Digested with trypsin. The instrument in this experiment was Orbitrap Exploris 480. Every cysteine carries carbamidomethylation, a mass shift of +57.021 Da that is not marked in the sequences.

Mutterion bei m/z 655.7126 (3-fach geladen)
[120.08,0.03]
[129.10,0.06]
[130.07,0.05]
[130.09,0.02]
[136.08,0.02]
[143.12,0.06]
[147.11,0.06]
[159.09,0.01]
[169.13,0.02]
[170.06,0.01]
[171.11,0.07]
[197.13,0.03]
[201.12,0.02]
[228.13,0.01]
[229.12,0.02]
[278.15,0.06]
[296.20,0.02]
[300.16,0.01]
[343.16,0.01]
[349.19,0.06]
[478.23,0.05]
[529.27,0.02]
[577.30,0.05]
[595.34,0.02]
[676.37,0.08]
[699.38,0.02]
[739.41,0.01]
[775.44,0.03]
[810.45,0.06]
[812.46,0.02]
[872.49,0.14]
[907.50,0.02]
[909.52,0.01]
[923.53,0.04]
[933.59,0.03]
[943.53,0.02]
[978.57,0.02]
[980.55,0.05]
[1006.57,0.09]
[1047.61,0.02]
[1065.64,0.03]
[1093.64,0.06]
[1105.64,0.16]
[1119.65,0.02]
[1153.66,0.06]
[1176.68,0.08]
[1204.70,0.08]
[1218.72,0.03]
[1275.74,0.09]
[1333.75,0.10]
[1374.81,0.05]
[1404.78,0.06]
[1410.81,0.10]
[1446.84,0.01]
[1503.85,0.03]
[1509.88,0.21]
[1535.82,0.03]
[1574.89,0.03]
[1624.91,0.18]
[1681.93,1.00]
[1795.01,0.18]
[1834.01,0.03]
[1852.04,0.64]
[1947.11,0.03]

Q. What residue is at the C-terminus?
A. Lysine (K)

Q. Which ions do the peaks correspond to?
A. y(1) at 147.11; y(2) at 278.15; y(3) at 349.19; y(4) at 478.23; y(5) at 577.30; y(6) at 676.37; y(7) at 775.44; y(8) at 872.49; y(9) at 943.53; y(11) at 1153.66; y(13) at 1410.81; y(14) at 1509.88; y(15) at 1624.91; y(16) at 1681.93; y(17) at 1795.01; y(18) at 1852.04; b(2) at 171.11; b(8) at 812.46; b(9) at 909.52; b(11) at 1093.64; y(1)-H2O at 129.10; y(1)-NH3 at 130.09; y(18)-H2O at 1834.01; a(2) at 143.12; a(11) at 1065.64; internal-PV-CO at 169.13; internal-PV at 197.13; internal-VT at 201.12; internal-GIG at 228.13; internal-VE at 229.12; internal-PVV at 296.20; internal-VEA at 300.16; internal-GIGD at 343.16; internal-PVVVEA at 595.34

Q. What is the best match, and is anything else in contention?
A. LGIGDVTRPLAPVVVEAMK
Probability correct: 0.99
Other possibilities: none close

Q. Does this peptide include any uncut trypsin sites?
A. It has none.